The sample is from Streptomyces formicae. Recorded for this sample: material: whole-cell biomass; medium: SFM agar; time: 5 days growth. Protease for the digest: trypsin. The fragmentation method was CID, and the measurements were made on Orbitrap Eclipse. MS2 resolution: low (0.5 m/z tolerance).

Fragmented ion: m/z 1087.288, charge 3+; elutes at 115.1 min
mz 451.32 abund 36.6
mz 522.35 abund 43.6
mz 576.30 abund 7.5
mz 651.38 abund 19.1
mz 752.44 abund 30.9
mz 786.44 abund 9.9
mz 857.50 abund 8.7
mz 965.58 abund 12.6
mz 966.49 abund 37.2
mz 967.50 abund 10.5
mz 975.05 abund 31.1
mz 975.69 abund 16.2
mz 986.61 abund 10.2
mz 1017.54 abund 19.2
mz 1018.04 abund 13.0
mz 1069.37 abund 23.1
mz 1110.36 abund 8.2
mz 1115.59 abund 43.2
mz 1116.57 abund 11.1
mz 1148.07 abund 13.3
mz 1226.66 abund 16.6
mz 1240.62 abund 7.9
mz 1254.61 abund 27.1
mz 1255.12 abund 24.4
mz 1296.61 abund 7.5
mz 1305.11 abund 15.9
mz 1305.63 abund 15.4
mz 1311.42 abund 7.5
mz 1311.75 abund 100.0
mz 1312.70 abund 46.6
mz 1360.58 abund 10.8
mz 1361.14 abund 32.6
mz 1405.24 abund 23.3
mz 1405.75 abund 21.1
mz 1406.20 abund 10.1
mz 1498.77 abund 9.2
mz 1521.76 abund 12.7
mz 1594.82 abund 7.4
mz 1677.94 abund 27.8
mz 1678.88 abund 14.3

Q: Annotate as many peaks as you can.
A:
  451.32 y1
  522.35 y2
  576.30 b3
  651.38 y3
  752.44 y4
  786.44 b5
  857.50 b6
  966.49 y6
  967.50 y6 iso1
  975.05 y15++
  986.61 b7
  1017.54 b17++
  1115.59 b8
  1116.57 b8 iso1
  1148.07 b19++
  1226.66 y8
  1254.61 b21++
  1305.11 b22++
  1311.75 b10
  1312.70 b10 iso1
  1405.24 b24++
  1521.76 b12
  1677.94 b14
  1678.88 b14 iso1

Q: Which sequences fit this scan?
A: (tmtpro)-LASPLAEEPVPLGVGWLFLDVTEAK(tmtpro), very strong

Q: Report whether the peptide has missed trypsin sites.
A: No missed sites.